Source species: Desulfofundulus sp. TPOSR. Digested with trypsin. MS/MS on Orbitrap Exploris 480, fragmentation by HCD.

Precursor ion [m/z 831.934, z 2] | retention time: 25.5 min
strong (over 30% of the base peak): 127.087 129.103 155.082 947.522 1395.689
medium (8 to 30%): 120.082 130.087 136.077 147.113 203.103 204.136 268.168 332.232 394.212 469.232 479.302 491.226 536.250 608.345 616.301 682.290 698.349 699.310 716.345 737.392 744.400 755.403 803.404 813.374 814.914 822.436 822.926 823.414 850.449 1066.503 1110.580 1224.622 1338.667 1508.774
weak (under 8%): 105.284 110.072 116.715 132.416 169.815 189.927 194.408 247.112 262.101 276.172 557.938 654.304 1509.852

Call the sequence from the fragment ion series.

The precursor sits at m/z 831.934 with charge 2+, so the neutral mass is 1661.853 Da.

y ladder, read from the C-terminal end, beginning with water plus a proton (19.018):
y1 147.113: +128.095 = K
y2 204.136: +57.023 = G
y3 332.232: +128.096 = K
y4 479.302: +147.070 = F
y5 608.345: +129.043 = E
y6 737.392: +129.047 = E
y8 947.522: +210.130 = a gap (could be L/I + P, in either order)
y9 1110.580: +163.058 = Y
y10 1224.622: +114.042 = N
y11 1338.667: +114.045 = N
y12 1395.689: +57.022 = G
y13 1508.774: +113.085 = L/I
Last y -> MH+ (whole peptide): 154.09 = a gap (could be G + P, in either order)

b series, read from the N-terminus, beginning at a proton (1.007):
b2 155.082: +154.075 = a gap (could be G + P, in either order)
b3 268.168: +113.086 = L/I
b(n) 716.345: +448.177 = unidentified residues

Combined: {154.075}LGNNY{210.130}EEFKGK. These steps give only the mass of each gap. Read L as L or I.

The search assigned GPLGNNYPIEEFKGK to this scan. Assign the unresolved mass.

154.075: GP, 154.074 by calculation
210.130: PI, 210.137 by calculation
Whole peptide: calculated 1661.841 Da, measured 1661.853.

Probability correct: 99%
Peak labels:
| m/z | ion |
|---|---|
| 147.11 | y1 |
| 204.14 | y2 |
| 332.23 | y3 |
| 479.30 | y4 |
| 608.35 | y5 |
| 737.39 | y6 |
| 947.52 | y8 |
| 1110.58 | y9 |
| 1224.62 | y10 |
| 1338.67 | y11 |
| 1395.69 | y12 |
| 698.35 | y12²⁺ |
| 1508.77 | y13 |
| 803.40 | y14²⁺ |
| 155.08 | b2 |
| 268.17 | b3 |
| 716.35 | b7 |
| 813.37 | b8 |
| 129.10 | y1-H2O |
| 130.09 | y1-NH3 |
| 536.25 | b6-NH3 |
| 699.31 | b7-NH3 |
| 127.09 | a2 |
| 822.93 | precursor-H2O²⁺ |
| 823.41 | precursor-NH3²⁺ |
| 276.17 | int. FK |
| 469.23 | int. PIEE |
| 616.30 | int. PIEEF |
| 744.40 | int. PIEEFK |
| 120.08 | Imm-F |
| 136.08 | Imm-Y |